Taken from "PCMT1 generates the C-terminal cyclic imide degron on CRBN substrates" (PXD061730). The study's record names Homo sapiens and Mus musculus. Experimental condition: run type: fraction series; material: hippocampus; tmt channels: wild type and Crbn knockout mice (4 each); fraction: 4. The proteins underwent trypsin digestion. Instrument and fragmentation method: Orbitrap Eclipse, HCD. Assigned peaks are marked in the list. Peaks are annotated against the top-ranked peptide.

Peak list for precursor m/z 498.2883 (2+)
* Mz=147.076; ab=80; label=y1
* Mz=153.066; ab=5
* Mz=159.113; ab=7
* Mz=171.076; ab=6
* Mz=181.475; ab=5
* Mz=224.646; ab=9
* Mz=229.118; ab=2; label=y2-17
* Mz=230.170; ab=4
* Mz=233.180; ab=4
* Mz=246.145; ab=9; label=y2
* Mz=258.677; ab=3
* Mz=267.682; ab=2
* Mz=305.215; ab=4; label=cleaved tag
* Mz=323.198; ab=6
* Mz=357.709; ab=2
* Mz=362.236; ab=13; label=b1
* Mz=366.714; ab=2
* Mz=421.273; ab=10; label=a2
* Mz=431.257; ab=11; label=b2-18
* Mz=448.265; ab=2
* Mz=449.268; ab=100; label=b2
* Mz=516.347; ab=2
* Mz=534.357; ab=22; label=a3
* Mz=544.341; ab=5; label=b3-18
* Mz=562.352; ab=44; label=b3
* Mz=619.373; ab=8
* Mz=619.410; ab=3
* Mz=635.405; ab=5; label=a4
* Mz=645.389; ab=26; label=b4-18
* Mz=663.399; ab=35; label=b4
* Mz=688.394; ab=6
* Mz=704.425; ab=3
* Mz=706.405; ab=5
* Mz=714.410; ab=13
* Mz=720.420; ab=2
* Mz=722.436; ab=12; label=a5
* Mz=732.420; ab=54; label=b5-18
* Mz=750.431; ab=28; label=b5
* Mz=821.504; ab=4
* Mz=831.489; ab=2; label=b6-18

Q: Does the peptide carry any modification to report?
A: Yes (a TMTpro tag on the N-terminus).

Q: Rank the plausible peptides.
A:
- [+304.2071]-GSITSVQ (prob. 99%)

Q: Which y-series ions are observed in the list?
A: y1 and y2.